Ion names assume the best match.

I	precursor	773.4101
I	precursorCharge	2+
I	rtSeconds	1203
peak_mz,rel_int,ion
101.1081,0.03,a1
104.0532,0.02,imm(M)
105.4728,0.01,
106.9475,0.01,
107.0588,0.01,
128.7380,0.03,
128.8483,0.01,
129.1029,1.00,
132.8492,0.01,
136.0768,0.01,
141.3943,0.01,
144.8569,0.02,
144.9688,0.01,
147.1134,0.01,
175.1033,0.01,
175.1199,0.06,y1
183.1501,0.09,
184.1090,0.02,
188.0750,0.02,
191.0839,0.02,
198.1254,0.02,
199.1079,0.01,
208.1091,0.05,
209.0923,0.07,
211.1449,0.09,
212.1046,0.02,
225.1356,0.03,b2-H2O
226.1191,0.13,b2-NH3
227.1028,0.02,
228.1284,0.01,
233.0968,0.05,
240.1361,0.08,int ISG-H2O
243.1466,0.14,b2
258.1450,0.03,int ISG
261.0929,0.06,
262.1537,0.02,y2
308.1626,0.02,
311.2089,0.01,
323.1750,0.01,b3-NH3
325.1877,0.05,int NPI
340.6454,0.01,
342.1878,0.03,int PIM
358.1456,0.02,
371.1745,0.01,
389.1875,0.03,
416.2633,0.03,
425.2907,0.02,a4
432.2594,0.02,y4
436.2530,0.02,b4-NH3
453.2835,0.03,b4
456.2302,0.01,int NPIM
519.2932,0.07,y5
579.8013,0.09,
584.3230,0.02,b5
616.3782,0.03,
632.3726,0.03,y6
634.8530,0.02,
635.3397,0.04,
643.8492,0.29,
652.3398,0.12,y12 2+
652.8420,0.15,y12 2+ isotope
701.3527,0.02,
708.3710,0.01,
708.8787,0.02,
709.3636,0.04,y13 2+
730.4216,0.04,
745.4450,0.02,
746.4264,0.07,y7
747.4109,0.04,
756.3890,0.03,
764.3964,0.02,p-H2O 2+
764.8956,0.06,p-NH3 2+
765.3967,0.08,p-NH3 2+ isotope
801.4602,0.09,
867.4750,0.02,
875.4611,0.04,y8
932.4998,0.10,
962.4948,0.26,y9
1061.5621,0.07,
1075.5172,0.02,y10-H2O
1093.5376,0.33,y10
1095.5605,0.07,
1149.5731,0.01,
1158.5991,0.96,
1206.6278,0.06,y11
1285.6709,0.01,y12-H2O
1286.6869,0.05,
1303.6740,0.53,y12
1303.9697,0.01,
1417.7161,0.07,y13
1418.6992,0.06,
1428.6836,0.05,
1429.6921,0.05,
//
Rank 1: KNPIMSENISGLSR
P(correct): 99%
PTMs: none | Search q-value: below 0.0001 | Taxon: Acididesulfobacillus acetoxydans | Measured neutral mass: 1544.806 Da | Order not shown by the fragments: G11-L12
Probable co-eluting peptide: MEKPEMANSLGAIR (2+, m/z 773.89): 261.0929 is b2, 389.1875 is b3, 416.2633 is y4, 616.3782 is y6, 730.4216 is y7, 801.4602 is y8, 932.4998 is y9, 1158.5991 is y11, 1286.6869 is y12

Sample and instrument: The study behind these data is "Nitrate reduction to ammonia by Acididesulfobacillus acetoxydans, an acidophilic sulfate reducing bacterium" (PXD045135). Biological source: Acididesulfobacillus acetoxydans. Conditions of this sample: strain: DSM 29876; material: cells; medium: anoxic basal medium with glycerol and yeast extract; time: mid-exponential phase; treatment: sulfate as electron acceptor (20 mM sulfate). The protease used was trypsin. MS2 spectra: HCD, acquired on Orbitrap Exploris 480.